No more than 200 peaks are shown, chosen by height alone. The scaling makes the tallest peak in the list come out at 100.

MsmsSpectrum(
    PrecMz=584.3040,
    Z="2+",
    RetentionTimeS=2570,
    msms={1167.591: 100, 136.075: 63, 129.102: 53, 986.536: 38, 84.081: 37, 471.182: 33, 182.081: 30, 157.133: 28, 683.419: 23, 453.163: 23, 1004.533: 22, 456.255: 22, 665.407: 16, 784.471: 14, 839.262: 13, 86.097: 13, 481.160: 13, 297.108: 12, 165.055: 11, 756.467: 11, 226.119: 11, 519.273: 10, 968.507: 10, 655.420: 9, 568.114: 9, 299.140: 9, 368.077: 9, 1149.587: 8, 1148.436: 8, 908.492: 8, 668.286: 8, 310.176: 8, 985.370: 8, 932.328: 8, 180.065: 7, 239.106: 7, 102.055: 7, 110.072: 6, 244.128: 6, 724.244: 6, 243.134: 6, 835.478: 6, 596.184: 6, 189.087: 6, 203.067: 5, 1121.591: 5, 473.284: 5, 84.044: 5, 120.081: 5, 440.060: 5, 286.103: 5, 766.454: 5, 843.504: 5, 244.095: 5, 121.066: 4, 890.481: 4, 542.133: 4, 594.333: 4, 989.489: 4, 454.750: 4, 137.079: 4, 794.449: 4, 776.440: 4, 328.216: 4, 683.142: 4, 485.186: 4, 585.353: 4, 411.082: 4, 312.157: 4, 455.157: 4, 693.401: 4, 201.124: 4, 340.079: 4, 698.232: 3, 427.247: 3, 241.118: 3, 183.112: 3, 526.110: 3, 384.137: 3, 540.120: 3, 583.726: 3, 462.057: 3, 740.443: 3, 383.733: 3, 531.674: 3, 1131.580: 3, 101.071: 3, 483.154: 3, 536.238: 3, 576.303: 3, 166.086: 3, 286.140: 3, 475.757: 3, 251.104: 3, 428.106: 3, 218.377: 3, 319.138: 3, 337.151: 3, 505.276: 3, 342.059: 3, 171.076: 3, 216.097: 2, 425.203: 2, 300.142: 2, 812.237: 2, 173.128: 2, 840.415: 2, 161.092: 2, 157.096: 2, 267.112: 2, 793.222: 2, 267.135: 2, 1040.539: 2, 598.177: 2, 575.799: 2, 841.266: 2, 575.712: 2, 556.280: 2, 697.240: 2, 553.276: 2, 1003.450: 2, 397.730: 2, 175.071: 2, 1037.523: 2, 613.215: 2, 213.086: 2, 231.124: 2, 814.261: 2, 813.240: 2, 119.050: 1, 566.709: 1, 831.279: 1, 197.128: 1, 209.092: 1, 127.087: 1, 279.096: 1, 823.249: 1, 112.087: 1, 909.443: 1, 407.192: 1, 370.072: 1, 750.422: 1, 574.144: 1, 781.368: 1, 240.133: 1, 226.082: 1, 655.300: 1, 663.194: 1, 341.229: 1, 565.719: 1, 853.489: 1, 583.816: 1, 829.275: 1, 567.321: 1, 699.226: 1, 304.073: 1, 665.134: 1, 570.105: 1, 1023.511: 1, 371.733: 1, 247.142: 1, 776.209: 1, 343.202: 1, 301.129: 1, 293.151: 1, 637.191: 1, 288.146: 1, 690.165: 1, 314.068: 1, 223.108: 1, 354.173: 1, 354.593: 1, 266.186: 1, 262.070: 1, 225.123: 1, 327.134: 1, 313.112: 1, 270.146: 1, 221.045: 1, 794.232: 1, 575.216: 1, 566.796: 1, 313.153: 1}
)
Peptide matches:
* RALDKVTSDY (prob. 0.99)
PTMs: none
Formula: C50H82N14O18
Theoretical neutral mass: 1166.5932 Da
Precursor mass error: +0.3 ppm
Explained intensity: 30%
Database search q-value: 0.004
Organism: Homo sapiens
Precursor neutral mass: 1166.593 Da
Order not fixed by the main ion series: R1-L3, K5-V6
Marked peaks: 84.081 imm. K-NH3, 86.097 imm. L/I, 112.087 imm. R-NH3, 136.075 imm. Y, 137.079 imm. Y 13C, 182.081 y1+, 279.096 y2-H2O+, 297.108 y2+, 341.229 b3+, 383.733 b7-H2O++, 384.137 y3+, 427.247 b8-H2O++, 456.255 b4+, 485.186 y4+, 567.321 b5-NH3+, 655.420 a6+, 665.407 b6-H2O+, 683.419 b6+, 756.467 a7+, 766.454 b7-H2O+, 784.471 b7+, 853.489 b8-H2O+, 968.507 b9-H2O+, 986.536 b9+

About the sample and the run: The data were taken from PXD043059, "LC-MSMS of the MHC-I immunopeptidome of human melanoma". Biological source: Homo sapiens. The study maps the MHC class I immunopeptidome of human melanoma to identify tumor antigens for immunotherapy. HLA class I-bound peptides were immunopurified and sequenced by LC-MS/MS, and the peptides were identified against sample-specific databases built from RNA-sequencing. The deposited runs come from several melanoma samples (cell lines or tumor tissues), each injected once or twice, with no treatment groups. The sample: extract: MHC class I immunoprecipitated peptides. No protease step here; the peptides were measured undigested. Spectra from orbitrap.